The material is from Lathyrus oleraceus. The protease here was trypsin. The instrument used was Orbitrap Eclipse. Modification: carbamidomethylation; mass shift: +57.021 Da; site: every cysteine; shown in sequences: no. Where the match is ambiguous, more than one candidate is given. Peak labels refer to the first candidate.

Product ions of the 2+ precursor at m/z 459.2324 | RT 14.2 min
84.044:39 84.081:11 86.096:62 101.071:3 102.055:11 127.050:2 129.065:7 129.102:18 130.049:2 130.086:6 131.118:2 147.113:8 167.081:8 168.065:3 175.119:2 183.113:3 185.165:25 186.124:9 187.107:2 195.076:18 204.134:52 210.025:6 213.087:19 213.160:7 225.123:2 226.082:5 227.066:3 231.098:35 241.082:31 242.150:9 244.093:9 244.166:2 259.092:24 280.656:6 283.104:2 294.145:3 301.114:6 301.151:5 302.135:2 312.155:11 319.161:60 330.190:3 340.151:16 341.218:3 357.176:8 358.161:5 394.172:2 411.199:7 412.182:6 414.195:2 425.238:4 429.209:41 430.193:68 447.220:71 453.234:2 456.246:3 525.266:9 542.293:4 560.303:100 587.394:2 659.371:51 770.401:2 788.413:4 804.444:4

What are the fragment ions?
y1 +K (147.113) | y2 +G (204.134) | y3 +D (319.161) | y4 +Q (447.220) | y5 +I (560.303) | y5^2+ (280.656) | y6 +V (659.371) | y6^2+ (330.190) | y7 +E (788.413) | b2 +EE (259.092) | b3 +V (358.161) | y1-H2O (129.102) | y1-NH3 (130.086) | y2-H2O (186.124) | y2-NH3 (187.107) | y3-H2O (301.151) | y3-NH3 (302.135) | y4-H2O (429.209) | y4-NH3 (430.193) | y5-H2O (542.293) | y7-H2O (770.401) | b2-H2O (241.082) | b3-H2O (340.151) | b4-H2O (453.234) | a1 (102.055) | a2 (231.098) | internal VI-CO (185.165) | internal VI (213.160) | internal IQ (242.150) | internal QD (244.093) | internal QDG (301.114) | internal VIQ (341.218) | internal IQD (357.176) | internal VIQD (456.246) | immonium E-H2O (84.044) | immonium K-NH3 (84.081) | immonium L/I (86.096) | immonium Q (101.071)

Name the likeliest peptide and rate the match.
EEVIQDGK
Confidence in the match: secure
Alternatives: n/a